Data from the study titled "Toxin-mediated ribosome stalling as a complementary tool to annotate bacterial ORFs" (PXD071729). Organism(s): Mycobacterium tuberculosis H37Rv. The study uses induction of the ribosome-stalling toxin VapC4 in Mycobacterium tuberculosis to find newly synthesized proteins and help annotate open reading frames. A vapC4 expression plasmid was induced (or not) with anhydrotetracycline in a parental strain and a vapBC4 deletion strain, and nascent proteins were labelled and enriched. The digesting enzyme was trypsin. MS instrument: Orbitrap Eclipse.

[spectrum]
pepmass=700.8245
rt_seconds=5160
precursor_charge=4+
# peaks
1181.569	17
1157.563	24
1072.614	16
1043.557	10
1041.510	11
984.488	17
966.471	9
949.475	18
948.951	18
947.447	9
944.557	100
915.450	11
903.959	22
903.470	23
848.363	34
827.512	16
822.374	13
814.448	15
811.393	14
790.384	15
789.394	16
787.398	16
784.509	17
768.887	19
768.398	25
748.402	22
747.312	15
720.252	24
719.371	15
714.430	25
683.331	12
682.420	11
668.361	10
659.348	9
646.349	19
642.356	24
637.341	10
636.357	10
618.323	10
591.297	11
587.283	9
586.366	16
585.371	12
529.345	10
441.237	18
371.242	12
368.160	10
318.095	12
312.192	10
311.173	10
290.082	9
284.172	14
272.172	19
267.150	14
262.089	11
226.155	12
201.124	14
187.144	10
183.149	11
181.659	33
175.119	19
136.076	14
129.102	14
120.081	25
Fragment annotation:
ion	m/z
y_2	284.172
y_5	587.283
y_6	747.312
y_7	848.363
y_10	1157.563
y_13²⁺	748.402
y_17²⁺	948.951
y_18²⁺	984.488
b_2	290.082
b_6	720.252
b_15²⁺	822.374
y_1-H2O	129.102
y_2-NH3	267.150
a_2	262.089
int SDD	318.095
Ranked matches:
1) C[Carbamidomethyl]ESDDILAGNDDPKLPLVTC[Carbamidomethyl]STDHK - fairly high
PTMs: carbamidomethylation on C1 and carbamidomethylation on C20 | Chemical formula: C115H186N32O45S2 | Precursor error: -0.1 ppm | Share of listed intensity explained: 23% | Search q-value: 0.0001